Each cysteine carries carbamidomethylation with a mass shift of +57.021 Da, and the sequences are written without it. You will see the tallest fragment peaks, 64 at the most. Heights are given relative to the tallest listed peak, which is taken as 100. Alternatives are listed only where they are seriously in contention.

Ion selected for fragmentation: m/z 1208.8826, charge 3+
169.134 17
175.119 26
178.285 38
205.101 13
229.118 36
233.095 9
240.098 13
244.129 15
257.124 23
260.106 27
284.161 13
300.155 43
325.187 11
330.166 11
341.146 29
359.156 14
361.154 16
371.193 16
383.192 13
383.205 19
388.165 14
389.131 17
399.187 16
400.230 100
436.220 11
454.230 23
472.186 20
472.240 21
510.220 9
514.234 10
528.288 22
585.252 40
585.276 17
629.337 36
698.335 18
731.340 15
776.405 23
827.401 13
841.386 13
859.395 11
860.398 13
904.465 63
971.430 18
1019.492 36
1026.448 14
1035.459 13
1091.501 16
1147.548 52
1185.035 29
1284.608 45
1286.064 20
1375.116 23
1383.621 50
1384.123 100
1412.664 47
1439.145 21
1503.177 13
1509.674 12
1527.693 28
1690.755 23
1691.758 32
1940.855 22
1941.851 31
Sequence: LDAATMQQPVSDADIQSYYDQHQDQFTQPQR, probability 0.50 / LDAATMQQPVSDADLQSYYDQHQDQFTQPQR, probability 0.50
Mass alone cannot separate the I and L versions.
Neutral mass: 3623.626 Da
What each peak is, assuming the first:
y1 175.119
int(TM-CO) 205.101
b2 229.118
int(TM) 233.095
int(AAT) 244.129
int(QQ) 257.124
int(MQ) 260.106
int(PVS) 284.161
b3 300.155
int(QPV) 325.187
int(DAAT) 359.156
int(TMQ) 361.154
b4 371.193
y3-NH3 383.205
int(MQQ) 388.165
int(SDAD) 389.131
int(PVSD) 399.187
y3 400.230
b5-H2O 454.230
b5 472.240
y4 528.288
int(PVSDAD) 585.252
y5 629.337
b7 731.340
y6 776.405
b8-H2O 841.386
b8 859.395
y7 904.465
y8 1019.492
y16-NH3(2+) 1026.448
y17(2+) 1091.501
y9 1147.548
y10 1284.608
y23-NH3(2+) 1375.116
y23(2+) 1383.621
y23(2+) M+1 1384.123
y11 1412.664
y24-NH3(2+) 1439.145
y25-NH3(2+) 1503.177
y12-H2O 1509.674
y12 1527.693
y13 1690.755
y13 M+1 1691.758
y15 1940.855
y15 M+1 1941.851

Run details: The sample was taken from Escherichia coli. Conditions of this sample: run type: fraction series; strain: K12; material: affinity pull-down eluate from cell lysate; genotype: SPA-tagged yacL; treatment: anti-FLAG pull-down, bait YacL; extract: sulfo-SDA crosslinked tryptic peptides, peptide size exclusion fraction; fraction: SEC fraction 07. Digestion of the proteins employed trypsin. Source instrument: Orbitrap Fusion Lumos.